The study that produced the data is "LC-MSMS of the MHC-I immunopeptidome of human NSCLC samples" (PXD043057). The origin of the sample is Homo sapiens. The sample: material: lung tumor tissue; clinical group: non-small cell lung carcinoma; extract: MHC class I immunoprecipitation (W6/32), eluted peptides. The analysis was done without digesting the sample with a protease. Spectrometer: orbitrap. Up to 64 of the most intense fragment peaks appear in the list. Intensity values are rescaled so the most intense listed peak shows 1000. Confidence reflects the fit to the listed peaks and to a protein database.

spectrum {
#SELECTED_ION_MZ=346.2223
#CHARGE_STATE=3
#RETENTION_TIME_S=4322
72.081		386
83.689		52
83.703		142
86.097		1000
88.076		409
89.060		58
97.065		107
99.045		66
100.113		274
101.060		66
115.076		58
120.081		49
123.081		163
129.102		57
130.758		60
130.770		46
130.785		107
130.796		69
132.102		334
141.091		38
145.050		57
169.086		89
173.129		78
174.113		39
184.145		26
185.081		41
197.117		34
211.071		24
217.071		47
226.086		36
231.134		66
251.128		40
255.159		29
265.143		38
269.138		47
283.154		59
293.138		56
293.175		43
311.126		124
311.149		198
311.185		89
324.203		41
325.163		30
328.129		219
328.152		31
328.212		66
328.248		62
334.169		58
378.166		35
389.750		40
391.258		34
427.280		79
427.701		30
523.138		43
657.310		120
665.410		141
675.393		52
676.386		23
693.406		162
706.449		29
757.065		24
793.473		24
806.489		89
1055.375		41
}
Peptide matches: {"KAKIHDIVL": "tentative"}
Precursor neutral mass: 1035.645 Da
Assignments: 72.08 -> imm(V), 86.10 -> imm(L/I), 132.10 -> y1, 665.41 -> a6, 675.39 -> b6-H2O, 676.39 -> b6-NH3, 693.41 -> b6, 806.49 -> b7